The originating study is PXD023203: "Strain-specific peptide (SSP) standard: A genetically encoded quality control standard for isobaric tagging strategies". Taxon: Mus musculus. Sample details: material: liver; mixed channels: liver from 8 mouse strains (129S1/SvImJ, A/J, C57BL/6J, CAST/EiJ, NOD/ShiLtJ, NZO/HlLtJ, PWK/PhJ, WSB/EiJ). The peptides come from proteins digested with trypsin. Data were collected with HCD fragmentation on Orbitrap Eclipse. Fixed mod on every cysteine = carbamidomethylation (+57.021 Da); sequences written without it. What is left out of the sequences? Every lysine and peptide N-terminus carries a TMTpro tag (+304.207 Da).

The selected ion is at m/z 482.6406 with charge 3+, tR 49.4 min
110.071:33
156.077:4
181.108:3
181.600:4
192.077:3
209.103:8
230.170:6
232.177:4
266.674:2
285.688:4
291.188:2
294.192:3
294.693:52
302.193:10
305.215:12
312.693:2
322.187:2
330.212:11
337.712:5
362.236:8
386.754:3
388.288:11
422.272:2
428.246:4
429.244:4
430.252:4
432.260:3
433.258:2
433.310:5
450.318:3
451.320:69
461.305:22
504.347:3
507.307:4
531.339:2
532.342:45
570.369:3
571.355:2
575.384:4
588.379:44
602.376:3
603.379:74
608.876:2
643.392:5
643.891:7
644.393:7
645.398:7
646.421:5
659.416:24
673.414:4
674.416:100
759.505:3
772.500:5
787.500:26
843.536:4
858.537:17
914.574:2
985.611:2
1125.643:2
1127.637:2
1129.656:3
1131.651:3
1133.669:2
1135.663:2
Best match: GVAAALAHK 99%
PTMs: only the fixed ones
Calculated monoisotopic mass: 1444.9011 Da
Bonds covered: 8 of 8
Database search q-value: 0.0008
Cleavage: one end was not made by the enzyme
Order not shown by the fragments: none
Peaks accounted for: y1 = 451.320, y2 = 588.379, y2++ = 294.693, y3 = 659.416, y3++ = 330.212, y4 = 772.500, y4++ = 386.754, y5 = 843.536, y5++ = 422.272, y6 = 914.574, y7 = 985.611, b1 = 362.236, b2 = 461.305, b3 = 532.342, b4 = 603.379, b5 = 674.416, b6 = 787.500, b7 = 858.537, y2-H2O = 570.369, y2-NH3 = 571.355, a2 = 433.310, a3 = 504.347, a4 = 575.384, a5 = 646.421, a6 = 759.505, internal AH-CO = 181.108, internal AH = 209.103, internal LAH = 322.187, imm(H) = 110.071, tag ion = 305.215